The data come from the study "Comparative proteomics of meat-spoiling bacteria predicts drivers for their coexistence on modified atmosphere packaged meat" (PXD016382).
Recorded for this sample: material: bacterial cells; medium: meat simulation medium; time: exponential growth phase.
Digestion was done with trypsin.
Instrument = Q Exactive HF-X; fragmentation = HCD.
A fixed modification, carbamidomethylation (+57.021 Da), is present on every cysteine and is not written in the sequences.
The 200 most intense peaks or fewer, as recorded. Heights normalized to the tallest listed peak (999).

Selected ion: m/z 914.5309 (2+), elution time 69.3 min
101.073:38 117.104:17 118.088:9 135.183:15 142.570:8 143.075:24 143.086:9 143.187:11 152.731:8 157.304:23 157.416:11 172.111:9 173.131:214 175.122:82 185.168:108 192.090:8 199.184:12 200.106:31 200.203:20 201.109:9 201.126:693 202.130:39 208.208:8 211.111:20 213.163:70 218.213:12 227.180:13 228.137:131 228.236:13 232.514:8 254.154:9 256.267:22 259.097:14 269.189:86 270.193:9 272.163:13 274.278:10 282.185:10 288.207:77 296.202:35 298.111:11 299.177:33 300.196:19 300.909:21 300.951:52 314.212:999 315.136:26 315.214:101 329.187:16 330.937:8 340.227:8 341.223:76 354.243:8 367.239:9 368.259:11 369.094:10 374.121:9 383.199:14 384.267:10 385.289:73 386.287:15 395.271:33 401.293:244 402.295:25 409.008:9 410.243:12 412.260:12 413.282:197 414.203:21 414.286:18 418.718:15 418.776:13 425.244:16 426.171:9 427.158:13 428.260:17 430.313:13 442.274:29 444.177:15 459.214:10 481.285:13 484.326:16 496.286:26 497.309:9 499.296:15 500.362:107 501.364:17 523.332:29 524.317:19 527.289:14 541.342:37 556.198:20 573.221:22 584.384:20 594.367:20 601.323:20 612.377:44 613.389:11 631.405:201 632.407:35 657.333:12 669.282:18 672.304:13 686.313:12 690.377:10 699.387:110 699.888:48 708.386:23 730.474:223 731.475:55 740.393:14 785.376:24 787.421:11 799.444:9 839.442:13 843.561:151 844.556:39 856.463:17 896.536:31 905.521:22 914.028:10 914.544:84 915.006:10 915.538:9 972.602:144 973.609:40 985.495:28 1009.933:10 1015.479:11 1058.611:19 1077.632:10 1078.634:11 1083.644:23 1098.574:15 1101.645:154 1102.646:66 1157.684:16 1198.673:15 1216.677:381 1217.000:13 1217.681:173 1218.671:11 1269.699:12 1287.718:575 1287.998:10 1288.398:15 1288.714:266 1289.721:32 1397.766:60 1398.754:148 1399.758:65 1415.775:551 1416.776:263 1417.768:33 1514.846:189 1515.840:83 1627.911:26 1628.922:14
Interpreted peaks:
175.122  y1+
288.207  y2+
401.293  y3+
500.362  y4+
631.405  y5+
730.474  y6+
843.561  y7+
972.602  y8+
1101.645  y9+
1216.677  y10+
1287.718  y11+
1415.775  y12+
708.386  y12++
1514.846  y13+
201.126  b2+
314.212  b3+
413.282  b4+
541.342  b5+
612.377  b6+
985.495  b9+
1098.574  b10+
384.267  y3-NH3+
1083.644  y9-H2O+
1198.673  y10-H2O+
1269.699  y11-H2O+
1397.766  y12-H2O+
1398.754  y12-NH3+
699.387  y12-H2O++
296.202  b3-H2O+
395.271  b4-H2O+
523.332  b5-H2O+
524.317  b5-NH3+
594.367  b6-H2O+
173.131  a2+
385.289  a4+
584.384  a6+
905.521  precursor-H2O++
172.111  internal QA-CO
185.168  internal LV-CO
199.184  internal LL-CO
200.106  internal QA
213.163  internal LV
227.180  internal LL
228.137  internal VQ
259.097  internal EE
299.177  internal VQA
315.136  internal QAD
341.223  internal LVQ
412.260  internal LVQA
414.203  internal VQAD
444.177  internal QADE
101.073  imm Q
201.109  internal QA iso1
202.130  b2+ iso1
315.214  b3+ iso1
402.295  y3+ iso1
414.286  b4+ iso1
501.364  y4+ iso1
632.407  y5+ iso1
699.888  y12-H2O++ iso1
731.475  y6+ iso1
973.609  y8+ iso1
1102.646  y9+ iso1
1217.681  y10+ iso1
1288.714  y11+ iso1
1289.721  y11+ iso2
1399.758  y12-NH3+ iso1
1416.776  y12+ iso1
1417.768  y12+ iso2
1515.840  y13+ iso1
Best match: SLLVQADEEIVMVLLR
Certainty: almost certain, 99%
Mods: none
Elemental formula: C81H142N20O25S
Mass error: +16.2 ppm
Intensity explained: 85%
Bonds covered: 14 of 15
Source protein: Proline--tRNA ligase (proS, A0A2X0R1A9)
Residues whose order the peaks leave open: S1-L2